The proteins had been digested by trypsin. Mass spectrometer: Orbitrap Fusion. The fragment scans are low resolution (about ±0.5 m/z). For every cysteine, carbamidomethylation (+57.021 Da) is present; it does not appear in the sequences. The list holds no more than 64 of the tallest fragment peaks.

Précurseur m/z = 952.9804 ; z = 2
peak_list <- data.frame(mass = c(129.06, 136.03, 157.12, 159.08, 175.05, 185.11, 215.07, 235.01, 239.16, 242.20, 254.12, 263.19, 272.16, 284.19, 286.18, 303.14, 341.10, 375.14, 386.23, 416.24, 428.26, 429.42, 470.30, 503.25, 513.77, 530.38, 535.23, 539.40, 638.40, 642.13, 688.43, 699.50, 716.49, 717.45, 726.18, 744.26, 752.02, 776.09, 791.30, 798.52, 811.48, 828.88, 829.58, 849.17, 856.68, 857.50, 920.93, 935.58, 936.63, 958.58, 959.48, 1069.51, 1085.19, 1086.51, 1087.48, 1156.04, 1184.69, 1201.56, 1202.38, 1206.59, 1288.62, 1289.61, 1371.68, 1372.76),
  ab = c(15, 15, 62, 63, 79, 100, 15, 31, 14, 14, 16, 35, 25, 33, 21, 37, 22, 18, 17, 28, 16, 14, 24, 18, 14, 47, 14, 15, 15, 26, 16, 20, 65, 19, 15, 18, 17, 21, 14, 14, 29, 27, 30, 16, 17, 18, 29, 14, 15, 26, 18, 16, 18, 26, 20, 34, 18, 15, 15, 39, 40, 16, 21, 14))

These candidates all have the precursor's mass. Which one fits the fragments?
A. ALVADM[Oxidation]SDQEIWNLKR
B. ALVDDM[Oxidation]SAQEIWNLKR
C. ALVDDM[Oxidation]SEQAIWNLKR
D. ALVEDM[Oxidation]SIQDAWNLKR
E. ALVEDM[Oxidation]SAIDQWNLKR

Answer: A
Matched fragment ions of the b and y series: 15 for A, 12 for B, 10 for C, 8 for D and 9 for E.

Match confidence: 99%
Interpreted peaks: a2 or y1-H2O (157.12) | immonium W (159.08) | y1 (175.05) | b2 (185.11) | b3 (284.19) | y2-NH3 (286.18) | y2 (303.14) | y3 (416.24) | b5 (470.30) | y4 (530.38) | y5 (716.49) | y5 iso1 (717.45) | y12^2 (776.09) | y6-H2O or y13^2 (811.48) | y6 (829.58) | y7 (958.58) | y7 iso1 (959.48) | y8-NH3 (1069.51) | y8 (1086.51) | y8 iso1 (1087.48) | y9-NH3 (1184.69) | y9 (1201.56) | y9 iso1 (1202.38) | y10 (1288.62) | y10 iso1 (1289.61)